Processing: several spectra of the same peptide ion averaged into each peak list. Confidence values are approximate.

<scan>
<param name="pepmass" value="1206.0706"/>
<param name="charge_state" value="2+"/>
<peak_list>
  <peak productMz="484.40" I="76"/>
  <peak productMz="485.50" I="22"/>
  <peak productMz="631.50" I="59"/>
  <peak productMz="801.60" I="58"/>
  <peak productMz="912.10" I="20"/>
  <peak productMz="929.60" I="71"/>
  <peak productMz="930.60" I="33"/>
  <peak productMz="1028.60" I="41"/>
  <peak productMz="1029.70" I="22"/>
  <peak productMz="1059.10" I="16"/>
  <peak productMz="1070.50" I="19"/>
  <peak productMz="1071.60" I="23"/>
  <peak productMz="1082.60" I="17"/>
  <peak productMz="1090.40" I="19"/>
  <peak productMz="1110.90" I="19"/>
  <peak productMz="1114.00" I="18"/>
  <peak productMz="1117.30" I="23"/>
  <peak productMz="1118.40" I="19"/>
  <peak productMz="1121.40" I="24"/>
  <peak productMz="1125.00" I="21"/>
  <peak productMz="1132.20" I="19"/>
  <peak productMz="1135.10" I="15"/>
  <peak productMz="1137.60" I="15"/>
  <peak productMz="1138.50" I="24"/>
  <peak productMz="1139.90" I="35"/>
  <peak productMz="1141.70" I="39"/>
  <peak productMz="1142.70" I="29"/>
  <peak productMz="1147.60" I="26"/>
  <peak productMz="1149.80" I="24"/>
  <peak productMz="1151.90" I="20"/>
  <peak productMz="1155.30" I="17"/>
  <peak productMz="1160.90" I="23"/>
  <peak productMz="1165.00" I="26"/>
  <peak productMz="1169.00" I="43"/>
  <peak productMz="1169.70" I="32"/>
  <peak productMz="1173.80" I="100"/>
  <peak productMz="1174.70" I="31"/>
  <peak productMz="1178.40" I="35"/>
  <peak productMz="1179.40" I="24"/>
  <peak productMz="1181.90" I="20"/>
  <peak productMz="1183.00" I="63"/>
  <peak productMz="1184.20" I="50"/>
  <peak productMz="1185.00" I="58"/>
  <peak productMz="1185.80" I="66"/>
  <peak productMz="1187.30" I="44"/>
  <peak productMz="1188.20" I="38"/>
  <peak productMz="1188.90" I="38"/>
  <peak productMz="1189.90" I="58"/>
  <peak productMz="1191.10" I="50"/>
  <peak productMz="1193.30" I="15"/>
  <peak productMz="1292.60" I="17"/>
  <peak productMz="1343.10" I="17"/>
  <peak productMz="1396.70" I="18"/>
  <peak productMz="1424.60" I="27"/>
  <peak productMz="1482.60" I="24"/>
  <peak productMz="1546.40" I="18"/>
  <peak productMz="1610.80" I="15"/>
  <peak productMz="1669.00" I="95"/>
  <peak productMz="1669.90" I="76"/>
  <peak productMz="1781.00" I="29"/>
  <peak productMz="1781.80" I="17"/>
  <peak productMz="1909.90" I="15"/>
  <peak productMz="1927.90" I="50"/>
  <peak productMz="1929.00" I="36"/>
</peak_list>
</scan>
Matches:
1. SC(cam)TC(cam)SM(ox)PC(cam)AQALVQGLFPVIR (highly likely, 90%)
Modifications: carbamidomethylation on C2, carbamidomethylation on C4, oxidation on M6 and carbamidomethylation on C8; Theoretical neutral mass: 2410.1266 Da; Cleavages seen: 9 of 20; Species: Rattus norvegicus
Fragment assignments: y4 (484.40), y5 (631.50), y7 (801.60), y8 (929.60), y9 (1028.60), y10 (1141.70), y15 (1669.00), y19^2 (1082.60), b9 (1071.60), b13 (1482.60), b14 (1610.80), b17 (1927.90), b17-H2O (1909.90), y4 isotope (485.50), y8 isotope (930.60), y9 isotope (1029.70), y10 isotope (1142.70), y15 isotope (1669.90), b17 isotope (1929.00)

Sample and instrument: The biological source of the sample is Rattus norvegicus. These are CID spectra. Low-resolution MS/MS; allow 0.5 m/z on fragment masses.